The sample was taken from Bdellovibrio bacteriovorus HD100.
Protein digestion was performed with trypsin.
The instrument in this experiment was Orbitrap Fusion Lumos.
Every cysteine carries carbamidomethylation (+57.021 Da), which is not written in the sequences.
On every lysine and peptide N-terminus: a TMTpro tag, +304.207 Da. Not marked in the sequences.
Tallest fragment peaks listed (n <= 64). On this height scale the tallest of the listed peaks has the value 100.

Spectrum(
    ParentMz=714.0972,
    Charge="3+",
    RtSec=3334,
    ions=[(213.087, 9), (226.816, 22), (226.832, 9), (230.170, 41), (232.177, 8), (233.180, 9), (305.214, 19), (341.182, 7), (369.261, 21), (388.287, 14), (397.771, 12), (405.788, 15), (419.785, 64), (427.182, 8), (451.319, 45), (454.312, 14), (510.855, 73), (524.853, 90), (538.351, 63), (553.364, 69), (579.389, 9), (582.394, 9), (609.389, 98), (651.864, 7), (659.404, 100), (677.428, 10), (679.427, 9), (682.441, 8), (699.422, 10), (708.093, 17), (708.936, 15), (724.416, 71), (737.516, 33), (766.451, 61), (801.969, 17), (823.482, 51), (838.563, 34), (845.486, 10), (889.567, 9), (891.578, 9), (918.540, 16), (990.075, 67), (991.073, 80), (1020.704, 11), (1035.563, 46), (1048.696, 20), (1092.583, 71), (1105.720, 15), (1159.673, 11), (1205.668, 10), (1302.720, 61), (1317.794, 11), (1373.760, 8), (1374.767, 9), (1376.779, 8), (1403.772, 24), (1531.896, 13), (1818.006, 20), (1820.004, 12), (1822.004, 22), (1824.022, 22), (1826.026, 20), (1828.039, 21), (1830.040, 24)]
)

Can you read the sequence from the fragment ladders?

Precursor m/z 714.0972, charge 3+, neutral mass 2139.270 Da.

The y-ion series, read from the C-terminus, with a start of 19.018 (water plus a proton):
y1 451.319: +432.301 = K(+304.21)
y2 538.351: +87.032 = S
y3 609.389: +71.038 = A
y4 724.416: +115.027 = D
y5 823.482: +99.066 = V
y7 1035.563: +212.081 = a gap consistent with D + P
y8 1092.583: +57.020 = G
y9 1205.668: +113.085 = L/I
y10 1302.720: +97.052 = P
y11 1403.772: +101.052 = T
Beyond the last y ion, up to the whole peptide (MH+): 736.51 = K(+304.21) with the terminal +304.21

We read the b series from the N-terminus, starting from a proton (1.007):
b1 737.516: +736.509 = K(+304.21) with the terminal +304.21
b2 838.563: +101.047 = T
b4 1048.696: +210.133 = a gap consistent with L/I + P
b5 1105.720: +57.024 = G
b7 1317.794: +212.074 = a gap consistent with D + P
b9 1531.896: +214.102 = a gap consistent with D + V
What is left from the last b ion to MH+ less water: 590.37 = a gap (residues unknown)

Partial sequence: KTPLG(212.074 Da)VDASK. Leu and Ile weigh the same, so both are written L.

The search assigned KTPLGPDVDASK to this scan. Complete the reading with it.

Gap 212.074 -> PD (212.080)
Its calculated mass is 2139.272 Da, and the precursor gives 2139.270.

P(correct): 99%
Assignments:
213.087  int(PD)
305.214  cleaved tag
369.261  b1++
419.785  b2++
427.182  int(PDVD)
451.319  y1
524.853  b4++
538.351  y2
553.364  b5++
609.389  y3
651.864  y10++
659.404  b7++
708.093  parent-H2O+++
708.936  b8++
724.416  y4
737.516  b1
766.451  b9++
801.969  b10++
823.482  y5
838.563  b2
845.486  b11++
1020.704  a4
1035.563  y7
1048.696  b4
1092.583  y8
1105.720  b5
1205.668  y9
1302.720  y10
1317.794  b7
1403.772  y11
1531.896  b9